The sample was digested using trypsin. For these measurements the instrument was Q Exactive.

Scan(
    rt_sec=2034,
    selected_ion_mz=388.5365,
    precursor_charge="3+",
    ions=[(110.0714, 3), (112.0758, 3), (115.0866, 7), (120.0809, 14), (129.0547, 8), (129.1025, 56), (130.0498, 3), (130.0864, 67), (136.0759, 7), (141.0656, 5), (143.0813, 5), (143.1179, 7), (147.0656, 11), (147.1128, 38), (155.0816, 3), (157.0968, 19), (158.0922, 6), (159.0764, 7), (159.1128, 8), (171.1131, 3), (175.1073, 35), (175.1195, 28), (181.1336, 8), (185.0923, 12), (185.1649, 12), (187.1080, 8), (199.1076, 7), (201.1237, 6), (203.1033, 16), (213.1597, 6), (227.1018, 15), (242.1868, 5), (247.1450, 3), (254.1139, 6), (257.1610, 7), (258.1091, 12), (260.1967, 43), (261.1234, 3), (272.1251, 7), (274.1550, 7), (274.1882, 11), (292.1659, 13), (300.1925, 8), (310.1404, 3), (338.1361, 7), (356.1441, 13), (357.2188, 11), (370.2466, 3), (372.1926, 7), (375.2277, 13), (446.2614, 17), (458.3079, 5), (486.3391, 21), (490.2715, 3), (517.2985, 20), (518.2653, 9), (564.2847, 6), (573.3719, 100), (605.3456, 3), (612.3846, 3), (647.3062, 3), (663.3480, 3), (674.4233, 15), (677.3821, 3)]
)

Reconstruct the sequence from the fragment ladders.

Precursor (3+) at m/z 388.5365: neutral mass 1162.588 Da.

From a start of water plus a proton (19.018), the y ions read from the C-terminal end:
y1 147.1128: +128.0950 = K
y2 260.1967: +113.0839 = L/I
y3 375.2277: +115.0310 = D
y4 446.2614: +71.0337 = A
y5 517.2985: +71.0371 = A
From the final y ion to the full peptide (MH+): 646.30 = a gap (residues unknown)

b ions, from the N-terminus, starting at a proton (1.007):
b2 292.1659: +291.1586 = perhaps K + Y (order unknown)
b4 518.2653: +226.0994 = perhaps E + P (order unknown)
b5 647.3062: +129.0409 = E

From these steps alone: [291.1586 Da][226.0994 Da]EAADLK. I and L are not distinguished.

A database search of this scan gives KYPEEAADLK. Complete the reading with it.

KY accounts for the 291.1586 gap (calc. 291.158).
PE accounts for the 226.0994 gap (calc. 226.095).
Total: 1162.587 Da calculated, 1162.588 Da from the precursor.

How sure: confident
Interpreted peaks: 129.1025 [y1-18], 130.0864 [y1-17], 136.0759 [Imm-Y], 147.1128 [y1], 242.1868 [y2-18], 254.1139 [EAA-18 internal], 258.1091 [AAD internal], 260.1967 [y2], 272.1251 [EAA internal], 274.1550 [b2-18], 292.1659 [b2], 338.1361 [PEE-18 internal], 356.1441 [PEE internal], 372.1926 [b3-17], 375.2277 [y3], 446.2614 [y4], 517.2985 [y5], 518.2653 [b4], 647.3062 [b5]